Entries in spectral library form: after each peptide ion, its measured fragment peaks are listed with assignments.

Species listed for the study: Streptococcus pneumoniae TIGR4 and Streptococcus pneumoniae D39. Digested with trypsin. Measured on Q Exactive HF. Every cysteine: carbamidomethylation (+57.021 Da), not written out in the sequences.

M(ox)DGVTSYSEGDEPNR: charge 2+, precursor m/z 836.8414
129.104(89),
175.120(199) "y1",
199.073(202) "b2-CH4SO",
217.065(118),
245.061(93) "b2-H2O",
254.117(107),
256.092(252) "b3-CH4SO",
263.069(999) "b2",
282.108(91),
320.091(733) "b3",
327.171(95),
355.148(166),
369.189(228) "y3-NH3",
373.158(178),
386.213(630) "y3",
387.222(92),
391.166(470) "a4",
419.157(108) "b4",
459.139(107),
497.246(130) "y4-H2O",
515.258(593) "y4",
687.303(414) "y6",
688.284(117),
816.334(222) "y7",
903.380(551) "y8",
1066.465(353),
1067.432(177),
1153.485(631) "y10",
1155.443(94),
1254.536(959) "y11",
1255.522(469),
1410.585(152)
Reliability: confident

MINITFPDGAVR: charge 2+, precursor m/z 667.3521
104.054(193) "imm M",
172.114(251),
175.118(243) "y1",
200.139(401) "internal-IN-CO",
217.137(999) "a2",
228.135(310) "internal-IN",
245.132(364) "b2",
311.169(130),
359.175(577) "b3",
402.244(821) "y4",
614.319(505) "y6",
761.398(323) "y7",
862.443(865) "y8",
976.539(117),
1055.413(109),
1089.541(233)
Reliability: confident

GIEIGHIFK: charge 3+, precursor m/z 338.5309
75.056(147),
84.074(293),
86.097(653) "imm L/I",
98.096(31),
102.055(45) "imm E",
110.072(141) "imm H",
120.081(85) "imm F",
129.091(282),
130.087(167) "y1-NH3",
143.118(999) "a2",
147.113(172) "y1",
167.094(102) "internal-GH-CO",
170.116(52),
171.112(86) "b2",
195.088(277) "internal-GH",
197.129(175),
215.138(245),
225.123(38),
233.167(36),
251.152(57) "internal-HI",
272.667(41) "y4^2+",
280.431(40),
294.181(95) "y2",
295.180(43),
301.181(40) "y5^2+",
308.171(276) "internal-IGH",
391.210(218),
407.269(70) "y3",
419.205(250),
455.242(50) "internal-GHIF",
504.294(138),
532.292(40),
601.348(95) "y5",
603.296(34)
Reliability: confident